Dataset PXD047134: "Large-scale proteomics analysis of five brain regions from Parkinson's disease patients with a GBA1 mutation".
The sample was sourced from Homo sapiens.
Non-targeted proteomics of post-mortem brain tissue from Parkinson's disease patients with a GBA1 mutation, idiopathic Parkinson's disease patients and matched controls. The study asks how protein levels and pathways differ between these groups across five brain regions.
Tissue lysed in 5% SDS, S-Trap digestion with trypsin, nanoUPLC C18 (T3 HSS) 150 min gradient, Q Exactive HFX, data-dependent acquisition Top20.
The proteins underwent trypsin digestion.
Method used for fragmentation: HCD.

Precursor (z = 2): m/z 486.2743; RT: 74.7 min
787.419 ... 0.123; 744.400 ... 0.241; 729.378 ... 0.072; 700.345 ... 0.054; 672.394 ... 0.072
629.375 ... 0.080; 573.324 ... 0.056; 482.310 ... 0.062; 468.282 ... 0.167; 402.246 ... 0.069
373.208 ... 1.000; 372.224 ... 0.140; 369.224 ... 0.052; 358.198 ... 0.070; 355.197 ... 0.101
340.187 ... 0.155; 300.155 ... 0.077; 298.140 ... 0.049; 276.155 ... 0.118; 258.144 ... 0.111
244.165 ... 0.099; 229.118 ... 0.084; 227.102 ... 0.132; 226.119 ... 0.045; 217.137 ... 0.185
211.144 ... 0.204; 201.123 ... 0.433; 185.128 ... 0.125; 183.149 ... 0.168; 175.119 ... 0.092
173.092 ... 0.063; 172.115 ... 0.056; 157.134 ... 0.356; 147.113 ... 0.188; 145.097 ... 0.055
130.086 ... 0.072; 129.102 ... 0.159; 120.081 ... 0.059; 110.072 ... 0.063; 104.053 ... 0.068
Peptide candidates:
#1 ALDVTVPEK, firm
Modified residues: none; Molecular formula: C43H74N10O15; Calculated monoisotopic mass: 970.5335 Da; Intensity explained: 58%; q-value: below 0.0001; Organism: Homo sapiens; Observed mass: 970.534 Da
Identified fragments: 129.102 y1-H2O; 130.086 y1-NH3; 147.113 y1; 157.134 a2; 185.128 b2; 201.123 int. VT; 227.102 int. PE; 229.118 int. LD; 258.144 y2-H2O; 276.155 y2; 300.155 b3; 355.197 y3-H2O; 373.208 y3; 573.324 y5; 672.394 y6; 787.419 y7